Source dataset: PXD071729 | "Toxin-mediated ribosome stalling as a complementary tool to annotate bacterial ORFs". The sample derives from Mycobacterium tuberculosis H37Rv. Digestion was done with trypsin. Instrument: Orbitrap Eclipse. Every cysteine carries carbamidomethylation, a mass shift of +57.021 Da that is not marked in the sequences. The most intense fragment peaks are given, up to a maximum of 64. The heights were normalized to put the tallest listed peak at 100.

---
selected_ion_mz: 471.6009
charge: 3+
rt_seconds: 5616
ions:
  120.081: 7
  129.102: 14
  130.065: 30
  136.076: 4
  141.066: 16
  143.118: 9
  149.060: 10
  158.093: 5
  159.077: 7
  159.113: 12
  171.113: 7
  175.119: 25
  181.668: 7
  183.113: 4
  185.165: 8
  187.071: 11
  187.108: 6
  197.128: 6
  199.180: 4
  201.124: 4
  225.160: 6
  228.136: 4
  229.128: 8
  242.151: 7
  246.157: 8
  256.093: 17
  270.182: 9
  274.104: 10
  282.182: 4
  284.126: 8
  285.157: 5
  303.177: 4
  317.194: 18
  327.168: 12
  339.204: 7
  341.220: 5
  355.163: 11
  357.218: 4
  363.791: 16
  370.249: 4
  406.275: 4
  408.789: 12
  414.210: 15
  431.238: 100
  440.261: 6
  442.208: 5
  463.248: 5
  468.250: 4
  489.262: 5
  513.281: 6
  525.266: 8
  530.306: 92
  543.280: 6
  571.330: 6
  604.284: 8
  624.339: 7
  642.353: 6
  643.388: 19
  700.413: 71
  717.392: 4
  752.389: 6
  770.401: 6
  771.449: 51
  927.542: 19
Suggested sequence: ADSVLGVAGLVNAAR (99%)
Share of listed intensity explained: 72%; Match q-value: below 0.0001
Assignments: {"y1": 175.119, "y2": 246.157, "y3": 317.194, "y4": 431.238, "y5": 530.306, "y6": 643.388, "y7": 700.413, "y8": 771.449, "y10": 927.542, "b2": 187.071, "b3": 274.104, "b6": 543.280, "b7": 642.353, "b9": 770.401, "y1-NH3": 158.093, "y2-NH3": 229.128, "y4-NH3": 414.210, "y5-NH3": 513.281, "b3-H2O": 256.093, "b4-H2O": 355.163, "b5-H2O": 468.250, "b6-H2O": 525.266, "b7-H2O": 624.339, "b9-H2O": 752.389, "a2": 159.077, "internal LG-CO": 143.118, "internal SV-CO": 159.113, "internal LG": 171.113, "internal SV": 187.108, "internal GVA": 228.136, "internal AGL": 242.151, "internal VLG": 270.182, "internal VNA": 285.157, "internal LGVA": 341.220}